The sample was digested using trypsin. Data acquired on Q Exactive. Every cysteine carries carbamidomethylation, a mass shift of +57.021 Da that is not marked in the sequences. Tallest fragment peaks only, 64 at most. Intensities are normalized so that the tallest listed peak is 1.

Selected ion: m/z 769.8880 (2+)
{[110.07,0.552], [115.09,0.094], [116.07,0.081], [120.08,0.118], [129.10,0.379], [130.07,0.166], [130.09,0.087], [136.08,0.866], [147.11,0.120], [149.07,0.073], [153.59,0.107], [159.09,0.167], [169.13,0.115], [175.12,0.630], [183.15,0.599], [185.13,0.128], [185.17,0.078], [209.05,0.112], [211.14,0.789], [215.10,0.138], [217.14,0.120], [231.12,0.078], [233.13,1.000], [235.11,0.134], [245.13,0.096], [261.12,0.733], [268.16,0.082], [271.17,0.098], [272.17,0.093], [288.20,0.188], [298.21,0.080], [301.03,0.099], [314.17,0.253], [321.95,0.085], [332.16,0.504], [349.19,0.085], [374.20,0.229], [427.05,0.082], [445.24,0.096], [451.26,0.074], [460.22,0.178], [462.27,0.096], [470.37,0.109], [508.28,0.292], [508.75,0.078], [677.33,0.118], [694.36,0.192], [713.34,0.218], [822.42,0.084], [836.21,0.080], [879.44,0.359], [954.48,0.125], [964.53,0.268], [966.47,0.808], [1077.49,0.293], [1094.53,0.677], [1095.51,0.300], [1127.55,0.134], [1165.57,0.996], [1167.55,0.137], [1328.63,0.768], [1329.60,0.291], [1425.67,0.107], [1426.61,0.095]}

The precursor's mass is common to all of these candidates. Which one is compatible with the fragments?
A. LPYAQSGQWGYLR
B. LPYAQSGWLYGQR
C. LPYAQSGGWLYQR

Best fit: A

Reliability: 99%
Fragment annotation:
imm(Y): 136.08
imm(W): 159.09
y1: 175.12
a2: 183.15
b2: 211.14
int. PY-CO: 233.13
int. YA: 235.11
int. PY: 261.12
y2-NH3: 271.17
y2: 288.20
int. PYA: 332.16
b3: 374.20
b4: 445.24
y3: 451.26
int. PYAQ: 460.22
y4: 508.28
y5-NH3: 677.33
y5: 694.36
y12 2+: 713.34
y6: 822.42
y7: 879.44
y8: 966.47
y9-NH3: 1077.49
y9: 1094.53
y10: 1165.57
y11: 1328.63
y12: 1425.67